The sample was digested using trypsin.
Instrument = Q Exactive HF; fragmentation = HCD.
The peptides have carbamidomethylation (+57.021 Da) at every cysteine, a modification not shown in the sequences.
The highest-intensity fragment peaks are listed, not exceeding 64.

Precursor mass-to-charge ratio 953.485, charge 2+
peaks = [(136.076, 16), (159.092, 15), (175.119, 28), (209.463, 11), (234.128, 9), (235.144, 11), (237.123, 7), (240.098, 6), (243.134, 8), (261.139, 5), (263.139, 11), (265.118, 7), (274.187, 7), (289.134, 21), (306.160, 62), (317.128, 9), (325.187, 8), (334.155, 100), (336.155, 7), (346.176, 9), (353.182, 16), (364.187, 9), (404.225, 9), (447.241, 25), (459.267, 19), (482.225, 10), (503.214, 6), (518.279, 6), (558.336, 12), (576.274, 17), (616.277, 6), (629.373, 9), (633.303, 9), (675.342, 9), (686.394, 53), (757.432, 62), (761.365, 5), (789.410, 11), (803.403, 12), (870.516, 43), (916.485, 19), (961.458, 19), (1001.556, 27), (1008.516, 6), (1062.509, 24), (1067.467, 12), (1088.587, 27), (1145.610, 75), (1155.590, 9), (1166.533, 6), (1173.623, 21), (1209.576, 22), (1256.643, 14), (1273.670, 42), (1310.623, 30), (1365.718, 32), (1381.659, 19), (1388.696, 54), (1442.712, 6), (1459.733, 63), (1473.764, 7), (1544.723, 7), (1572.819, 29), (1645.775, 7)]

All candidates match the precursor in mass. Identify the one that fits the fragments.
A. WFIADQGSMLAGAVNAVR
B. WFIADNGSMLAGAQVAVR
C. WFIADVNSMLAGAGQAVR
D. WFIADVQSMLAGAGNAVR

Option A. The counts of b and y ions that match are 20 for A, 10 for B, 10 for C and 11 for D.

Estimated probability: 0.99
Ions assigned: 175.119 y1 | 274.187 y2 | 459.267 y4 | 558.336 y5 | 629.373 y6 | 686.394 y7 | 757.432 y8 | 870.516 y9 | 1001.556 y10 | 1088.587 y11 | 1145.610 y12 | 1273.670 y13 | 1388.696 y14 | 1459.733 y15 | 1572.819 y16 | 334.155 b2 | 447.241 b3 | 518.279 b4 | 633.303 b5 | 761.365 b6 | 1256.643 y13-NH3 | 1442.712 y15-NH3 | 1544.723 b15-NH3 | 306.160 a2 | 159.092 imm. W
Another precursor seems to contribute: YVTYATFTGDASVLEDR (2+), giving 263.139 b2 | 364.187 b3 | 789.410 y7 | 961.458 y9 | 1062.509 y10 | 1209.576 y11 | 1310.623 y12 | 1381.659 y13 | 1645.775 y15